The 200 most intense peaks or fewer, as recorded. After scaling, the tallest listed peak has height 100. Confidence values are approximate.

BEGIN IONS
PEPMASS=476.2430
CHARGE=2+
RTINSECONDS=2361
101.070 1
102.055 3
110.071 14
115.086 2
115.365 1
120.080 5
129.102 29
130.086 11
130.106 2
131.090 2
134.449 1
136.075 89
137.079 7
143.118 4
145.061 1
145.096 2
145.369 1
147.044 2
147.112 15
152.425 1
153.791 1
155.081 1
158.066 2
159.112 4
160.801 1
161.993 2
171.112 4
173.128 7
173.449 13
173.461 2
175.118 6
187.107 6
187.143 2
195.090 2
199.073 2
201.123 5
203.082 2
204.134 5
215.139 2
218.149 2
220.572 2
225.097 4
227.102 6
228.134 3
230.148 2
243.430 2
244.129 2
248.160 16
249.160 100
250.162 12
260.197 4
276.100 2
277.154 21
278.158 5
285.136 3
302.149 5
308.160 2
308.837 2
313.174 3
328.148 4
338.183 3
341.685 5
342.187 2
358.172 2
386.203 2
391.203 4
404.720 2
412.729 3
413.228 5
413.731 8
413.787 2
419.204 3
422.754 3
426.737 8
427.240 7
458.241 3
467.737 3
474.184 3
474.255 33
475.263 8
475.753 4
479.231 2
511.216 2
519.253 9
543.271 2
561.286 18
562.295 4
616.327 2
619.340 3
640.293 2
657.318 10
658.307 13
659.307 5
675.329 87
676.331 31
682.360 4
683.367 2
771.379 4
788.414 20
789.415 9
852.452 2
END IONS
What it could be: {"YLNSPETK": "99%"}
Modified residues: none | Cleavages seen: 6 of 7 | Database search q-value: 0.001
Peaks accounted for: 249.160 -> a2 | 136.075 -> immonium Y | 675.329 -> y6 | 474.255 -> y4 | 676.331 -> y6+i | 129.102 -> y1-H2O | 277.154 -> b2 | 788.414 -> y7 | 561.286 -> y5 | 248.160 -> y2 | 147.112 -> y1 | 658.307 -> y6-NH3 | 250.162 -> a2+i | 130.086 -> y1-NH3 | 657.318 -> y6-H2O | 789.415 -> y7+i | 475.263 -> y4+i | 137.079 -> immonium Y+i | 227.102 -> internal PE | 659.307 -> y6-NH3+i | 278.158 -> b2+i | 771.379 -> y7-NH3 | 328.148 -> internal PET | 102.055 -> immonium E | 228.134 -> internal LN | 230.148 -> y2-H2O | 130.106 -> y1-H2O+i | 543.271 -> y5-H2O | 131.090 -> y1-NH3+i

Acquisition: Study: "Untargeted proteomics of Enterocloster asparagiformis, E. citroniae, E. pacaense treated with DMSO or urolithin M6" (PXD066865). Anaerobic cultures treated 4 h with 50 µM urolithin M6 or DMSO; cells pelleted, PBS-washed, sonicated in Tris/NaCl lysis buffer with protease inhibitors; soluble proteins analysed by untargeted LC-MS/MS on an Orbitrap Fusion. Conditions of this sample: material: cell lysate; treatment: vehicle (DMSO); time: 4 h. Enzyme used for proteolysis: trypsin. MS used: Orbitrap Fusion.